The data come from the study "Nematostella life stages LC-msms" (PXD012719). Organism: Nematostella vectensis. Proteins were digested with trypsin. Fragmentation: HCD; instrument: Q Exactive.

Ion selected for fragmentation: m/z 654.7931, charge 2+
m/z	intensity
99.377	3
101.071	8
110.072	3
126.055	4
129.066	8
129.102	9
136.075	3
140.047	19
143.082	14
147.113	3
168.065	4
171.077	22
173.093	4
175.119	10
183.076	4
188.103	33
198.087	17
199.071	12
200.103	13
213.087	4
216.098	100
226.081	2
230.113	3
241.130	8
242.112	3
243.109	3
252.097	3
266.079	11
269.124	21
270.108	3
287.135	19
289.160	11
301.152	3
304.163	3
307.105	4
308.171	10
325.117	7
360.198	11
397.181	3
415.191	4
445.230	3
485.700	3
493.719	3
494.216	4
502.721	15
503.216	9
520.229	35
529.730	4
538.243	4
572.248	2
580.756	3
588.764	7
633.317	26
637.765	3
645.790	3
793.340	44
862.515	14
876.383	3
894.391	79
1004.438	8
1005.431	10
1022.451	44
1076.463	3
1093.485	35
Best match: NTAQTC[+57.0215]IC[+57.0215]ANR (prob. 99%)
Mods: carbamidomethylation on C6 and carbamidomethylation on C8; Theoretical neutral mass: 1307.5711 Da; Share of listed intensity explained: 76%; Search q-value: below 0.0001; Protein match: Succinate-semialdehyde dehydrogenase (NEMVEDRAFT_v1g162370, A7RT61); Residues: 287-297; Neutral mass: 1307.572 Da
Peak assignments: immonium Q = 101.071; internal TA = 173.093; y1 = 175.119; a2 = 188.103; b2-H2O = 198.087; b2-NH3 = 199.071; internal AQ = 200.103; b2 = 216.098; internal QT = 230.113; b3-H2O = 269.124; b3-NH3 = 270.108; b3 = 287.135; y2 = 289.160; internal TAQ = 301.152; y3 = 360.198; y6++ = 397.181; b4 = 415.191; y8-H2O++ = 502.721; y8-NH3++ = 503.216; y4 = 520.229; y9-H2O++ = 538.243; y10-H2O++ = 588.764; y5 = 633.317; parent-H2O++ = 645.790; y6 = 793.340; y7-H2O = 876.383; y7 = 894.391; y8-H2O = 1004.438; y8-NH3 = 1005.431; y8 = 1022.451; y9-NH3 = 1076.463; y9 = 1093.485